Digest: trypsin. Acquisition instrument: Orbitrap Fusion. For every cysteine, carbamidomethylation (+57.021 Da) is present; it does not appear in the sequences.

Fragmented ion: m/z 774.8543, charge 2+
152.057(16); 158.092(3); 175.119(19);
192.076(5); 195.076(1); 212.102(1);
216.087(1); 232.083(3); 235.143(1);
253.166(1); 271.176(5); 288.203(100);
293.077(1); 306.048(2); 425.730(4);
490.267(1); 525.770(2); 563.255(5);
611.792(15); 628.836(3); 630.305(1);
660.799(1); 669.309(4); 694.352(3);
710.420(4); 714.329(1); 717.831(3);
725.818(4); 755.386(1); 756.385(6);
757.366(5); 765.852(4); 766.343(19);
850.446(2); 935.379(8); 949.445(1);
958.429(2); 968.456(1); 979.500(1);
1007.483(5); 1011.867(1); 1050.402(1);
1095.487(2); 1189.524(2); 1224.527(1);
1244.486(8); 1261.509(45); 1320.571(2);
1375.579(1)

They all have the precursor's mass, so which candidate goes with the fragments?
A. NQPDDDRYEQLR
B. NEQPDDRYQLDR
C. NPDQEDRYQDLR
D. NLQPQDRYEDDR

Option C.

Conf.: firm
Matched peaks: 158.092 [y1-17], 175.119 [y1], 195.076 [b2-17], 212.102 [b2], 271.176 [y2-17], 288.203 [y2], 425.730 [y6^2], 563.255 [int(DRYQ)], 611.792 [y9^2], 660.799 [y10-17^2], 669.309 [y10^2], 694.352 [y5], 717.831 [y11^2], 765.852 [parent-18^2], 766.343 [parent-17^2], 850.446 [y6], 1244.486 [b10-17], 1261.509 [b10], 1320.571 [y10-17]